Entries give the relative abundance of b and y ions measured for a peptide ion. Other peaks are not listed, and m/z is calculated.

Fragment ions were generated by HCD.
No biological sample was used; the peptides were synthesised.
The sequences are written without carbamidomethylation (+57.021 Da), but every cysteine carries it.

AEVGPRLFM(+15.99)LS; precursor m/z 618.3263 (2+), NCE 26
[106.0499] 80 "y1"
[201.0870] 760 "b2"
[219.1339] 370 "y2"
[300.1554] 200 "b3"
[357.1768] 110 "b4"
[366.1693] 120 "y3"
[435.7452] 90 "b8^2+"
[468.7522] 30 "y8^2+"
[509.2629] 1000 "b9^2+"
[513.2377] 40 "y4"
[518.2864] 310 "y9^2+"
[565.8050] 210 "b10^2+"
[582.8077] 20 "y10^2+"
[610.3307] 60 "b6"
[723.4148] 110 "b7"
[870.4832] 210 "b8"
[879.4757] 210 "y7"
[936.4971] 480 "y8"
[1017.5186] 650 "b9"
[1035.5656] 270 "y9"
[1130.6027] 30 "b10"

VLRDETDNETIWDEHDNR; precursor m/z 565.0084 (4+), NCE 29
[213.1598] 50 "b2"
[271.1275] 40 "y4^2+"
[289.1619] 290 "y2"
[335.6488] 120 "y5^2+"
[393.1623] 120 "y6^2+"
[404.1888] 60 "y3"
[415.2061] 150 "b7^2+"
[472.2276] 120 "b8^2+"
[484.2878] 40 "b4"
[486.2019] 1000 "y7^2+"
[536.7489] 70 "b9^2+"
[541.2477] 180 "y4"
[542.7440] 700 "y8^2+"
[593.2678] 720 "y9^2+"
[613.3304] 130 "b5"
[657.7891] 200 "y10^2+"
[670.2903] 140 "y5"
[714.8105] 220 "y11^2+"
[719.9859] 100 "y17^3+"
[785.3173] 340 "y6"
[829.4050] 390 "b7"
[943.4479] 170 "b8"
[971.3966] 420 "y7"

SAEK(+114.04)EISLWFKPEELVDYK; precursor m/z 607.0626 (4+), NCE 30
[147.1128] 170 "y1"
[159.0764] 300 "b2"
[288.1190] 40 "b3"
[310.1761] 640 "y2"
[330.1534] 30 "b5^2+"
[386.6954] 20 "b6^2+"
[425.2031] 120 "y3"
[430.2114] 60 "b7^2+"
[485.2502] 60 "y11^3+"
[486.7535] 20 "b8^2+"
[496.7504] 130 "y8^2+"
[522.9449] 40 "y12^3+"
[524.2715] 90 "y4"
[530.2569] 60 "b4"
[560.7979] 260 "y9^2+"
[634.3321] 310 "y10^2+"
[637.3555] 80 "y5"
[659.2995] 300 "b5"
[713.3771] 50 "y16^3+"
[727.3718] 1000 "y11^2+"
[756.3913] 60 "y17^3+"
[766.3981] 50 "y6"
[772.3835] 140 "b6"
[783.9138] 300 "y12^2+"
[827.4298] 450 "y13^2+"
[859.4156] 220 "b7"
[883.9718] 70 "y14^2+"
[895.4407] 50 "y7"
[972.4996] 100 "b8"
[992.4935] 750 "y8"
[1120.5885] 100 "y9"
[1267.6569] 40 "y10"

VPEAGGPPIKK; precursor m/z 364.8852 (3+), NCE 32
[147.1128] 340 "y1"
[197.1284] 80 "b2"
[243.1759] 30 "y4^2+"
[275.2078] 700 "y2"
[291.7023] 150 "y5^2+"
[320.2130] 50 "y6^2+"
[326.1711] 30 "b3"
[348.7238] 110 "y7^2+"
[384.2423] 80 "y8^2+"
[388.2918] 170 "y3"
[448.7636] 40 "y9^2+"
[454.2296] 20 "b5"
[485.3446] 1000 "y4"
[497.2900] 70 "y10^2+"
[511.2511] 160 "b6"
[582.3973] 360 "y5"
[639.4188] 120 "y6"
[696.4403] 350 "y7"
[767.4774] 480 "y8"
[896.5200] 260 "y9"

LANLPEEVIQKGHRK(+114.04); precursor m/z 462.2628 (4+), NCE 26
[185.1284] 140 "b2"
[261.1557] 20 "y1"
[299.1714] 450 "b3"
[327.5298] 30 "y7^3+"
[360.5526] 50 "y8^3+"
[370.2197] 30 "y5^2+"
[412.2554] 360 "b4"
[434.2490] 210 "y6^2+"
[478.9319] 450 "y11^3+"
[490.7910] 920 "y7^2+"
[509.3082] 140 "b5"
[516.6266] 40 "y12^3+"
[540.3253] 740 "y8^2+"
[578.3199] 20 "y14^3+"
[604.8466] 1000 "y9^2+"
[638.3508] 130 "b6"
[669.3679] 390 "y10^2+"
[717.8942] 750 "y11^2+"
[739.4322] 50 "y5"
[767.3934] 160 "b7"
[774.4363] 70 "y12^2+"
[866.4618] 20 "b8"
[867.4908] 50 "y6"
[980.5748] 20 "y7"

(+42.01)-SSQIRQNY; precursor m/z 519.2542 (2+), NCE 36
[182.0812] 290 "y1"
[345.1405] 210 "b3"
[454.7329] 380 "y7^2+"
[580.2838] 850 "y4"
[614.3256] 290 "b5"
[693.3679] 1000 "y5"
[742.3842] 200 "b6"
[821.4265] 300 "y6"
[856.4272] 300 "b7"
[908.4584] 230 "y7"

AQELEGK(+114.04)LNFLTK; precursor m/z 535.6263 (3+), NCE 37
[147.1128] 440 "y1"
[200.1030] 850 "b2"
[248.1605] 880 "y2"
[329.1456] 300 "b3"
[361.2445] 340 "y3"
[368.2236] 40 "y6^2+"
[442.2296] 70 "b4"
[489.2926] 110 "y7^2+"
[492.2614] 20 "b8^2+"
[508.3130] 410 "y4"
[517.8033] 70 "y8^2+"
[622.3559] 750 "y5"
[638.8666] 20 "y10^2+"
[735.4399] 1000 "y6"
[977.5778] 160 "y7"
[1034.5994] 440 "y8"
[1163.6418] 220 "y9"
[1276.7260] 30 "y10"

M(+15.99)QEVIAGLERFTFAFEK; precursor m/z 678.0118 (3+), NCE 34
[147.1128] 590 "y1"
[276.1013] 580 "b2"
[276.1554] 420 "y2"
[405.1439] 480 "b3"
[423.2238] 270 "y3"
[494.2609] 180 "y4"
[504.2122] 160 "b4"
[523.2769] 50 "y8^2+"
[587.7982] 40 "y9^2+"
[617.2963] 30 "b5"
[641.3293] 110 "y5"
[644.3402] 60 "y10^2+"
[672.8510] 380 "y11^2+"
[688.3334] 20 "b6"
[708.3695] 1000 "y12^2+"
[742.3770] 60 "y6"
[764.9116] 980 "y13^2+"
[814.4457] 690 "y14^2+"
[878.9670] 590 "y15^2+"
[889.4454] 50 "y7"
[942.9963] 100 "y16^2+"
[1045.5465] 40 "y8"
[1174.5891] 50 "y9"
[1287.6732] 50 "y10"
[1344.6947] 130 "y11"
[1415.7318] 180 "y12"
[1528.8158] 40 "y13"

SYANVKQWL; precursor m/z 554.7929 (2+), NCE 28
[132.1019] 300 "y1"
[251.1026] 890 "b2"
[318.1812] 240 "y2"
[322.1397] 250 "b3"
[429.7452] 40 "y7^2+"
[436.1827] 130 "b4"
[446.2398] 100 "y3"
[489.2456] 90 "b8^2+"
[511.2769] 50 "y8^2+"
[535.2511] 180 "b5"
[574.3348] 480 "y4"
[663.3461] 60 "b6"
[673.4032] 220 "y5"
[787.4461] 410 "y6"
[791.4046] 540 "b7"
[858.4832] 1000 "y7"
[977.4839] 200 "b8"

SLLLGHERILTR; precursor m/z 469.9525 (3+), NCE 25
[201.1234] 190 "b2"
[314.2074] 90 "b3"
[394.2429] 10 "y6^2+"
[462.7723] 30 "y7^2+"
[491.2831] 370 "y8^2+"
[547.8251] 540 "y9^2+"
[604.3671] 1000 "y10^2+"
[660.9092] 20 "y11^2+"

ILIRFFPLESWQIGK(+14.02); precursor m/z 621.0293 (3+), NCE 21
[161.1284] 40 "y1"
[218.1499] 190 "y2"
[227.1754] 210 "b2"
[323.1896] 60 "y5^2+"
[331.2340] 160 "y3"
[366.7056] 250 "y6^2+"
[395.7523] 290 "b6^2+"
[431.2269] 100 "y7^2+"
[444.2787] 1000 "b7^2+"
[459.2926] 280 "y4"
[496.3606] 20 "b4"
[500.8208] 320 "b8^2+"
[536.2953] 630 "y9^2+"
[565.3420] 580 "b9^2+"
[608.8581] 180 "b10^2+"
[609.8295] 40 "y10^2+"
[643.4290] 60 "b5"
[645.3719] 320 "y5"
[701.8977] 10 "b11^2+"
[732.4039] 890 "y6"
[761.4142] 40 "y12^2+"
[765.9270] 140 "b12^2+"
[790.4974] 720 "b6"
[817.9563] 710 "y13^2+"
[822.4691] 70 "b13^2+"
[850.9798] 40 "b14^2+"
[861.4465] 880 "y7"
[874.4984] 150 "y14^2+"
[887.5502] 60 "b7"
[974.5306] 170 "y8"
[1000.6342] 270 "b8"
[1071.5834] 200 "y9"
[1129.6769] 170 "b9"
[1216.7089] 90 "b10"

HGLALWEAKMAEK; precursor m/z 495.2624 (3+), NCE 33
[147.1128] 330 "y1"
[195.0876] 190 "b2"
[276.1554] 90 "y2"
[303.6676] 40 "y5^2+"
[308.1717] 210 "b3"
[339.1862] 160 "y6^2+"
[339.6897] 100 "b6^2+"
[347.1925] 190 "y3"
[379.2088] 570 "b4"
[403.7075] 40 "y7^2+"
[478.2330] 340 "y4"
[492.2929] 1000 "b5"
[496.7471] 100 "y8^2+"
[553.2892] 90 "y9^2+"
[588.8077] 50 "y10^2+"
[606.3279] 180 "y5"
[673.8605] 80 "y12^2+"
[677.3651] 500 "y6"
[678.3722] 520 "b6"
[806.4077] 400 "y7"
[807.4148] 370 "b7"
[878.4519] 120 "b8"
[992.4870] 200 "y8"